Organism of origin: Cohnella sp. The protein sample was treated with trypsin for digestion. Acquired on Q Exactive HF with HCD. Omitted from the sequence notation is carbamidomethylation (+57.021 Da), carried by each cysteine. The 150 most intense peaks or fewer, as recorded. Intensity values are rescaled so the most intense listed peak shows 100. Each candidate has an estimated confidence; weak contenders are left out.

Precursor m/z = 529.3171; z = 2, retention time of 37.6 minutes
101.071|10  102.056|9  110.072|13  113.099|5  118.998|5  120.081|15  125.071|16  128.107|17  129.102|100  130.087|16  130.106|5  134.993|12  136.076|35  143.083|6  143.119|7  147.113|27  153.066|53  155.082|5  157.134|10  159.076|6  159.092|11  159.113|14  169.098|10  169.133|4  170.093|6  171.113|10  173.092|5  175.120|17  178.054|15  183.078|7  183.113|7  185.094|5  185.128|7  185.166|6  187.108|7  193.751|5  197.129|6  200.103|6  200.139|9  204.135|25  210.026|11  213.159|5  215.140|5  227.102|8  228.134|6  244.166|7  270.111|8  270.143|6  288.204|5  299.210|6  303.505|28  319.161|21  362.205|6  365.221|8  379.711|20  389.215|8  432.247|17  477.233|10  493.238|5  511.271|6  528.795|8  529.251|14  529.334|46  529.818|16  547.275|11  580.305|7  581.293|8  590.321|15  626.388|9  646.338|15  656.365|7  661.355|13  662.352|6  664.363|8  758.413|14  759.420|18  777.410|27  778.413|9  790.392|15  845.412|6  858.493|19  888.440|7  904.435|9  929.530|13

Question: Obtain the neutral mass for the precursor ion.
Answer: 1056.620 Da, which is the difference m/z − 1.00728 multiplied by 2.

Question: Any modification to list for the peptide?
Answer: No reportable modification.

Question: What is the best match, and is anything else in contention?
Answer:
1. KAVLVDIDGK | confident, 99%

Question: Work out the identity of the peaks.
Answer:
y1: 147.11
y2: 204.14
y3: 319.16
y4: 432.25
y5: 547.28
y6: 646.34
y7: 759.42
y8: 858.49
y9: 929.53
b2: 200.14
b3: 299.21
b6: 626.39
y1-H2O: 129.10
y1-NH3: 130.09
y2-NH3: 187.11
b2-NH3: 183.11
y1-H2O isotope: 130.11

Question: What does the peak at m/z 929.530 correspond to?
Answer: That's y9 at m/z 929.530, in other words the last 9 residues (AVLVDIDGK), charge 1+.

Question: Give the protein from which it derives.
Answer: Polyamine aminopropyltransferase (speE, A0ABT6TPU5, Cohnella hashimotonis), residues 101 to 110; it is shared, with other genes numbering 1.

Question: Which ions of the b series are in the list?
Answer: b2, b3 and b6.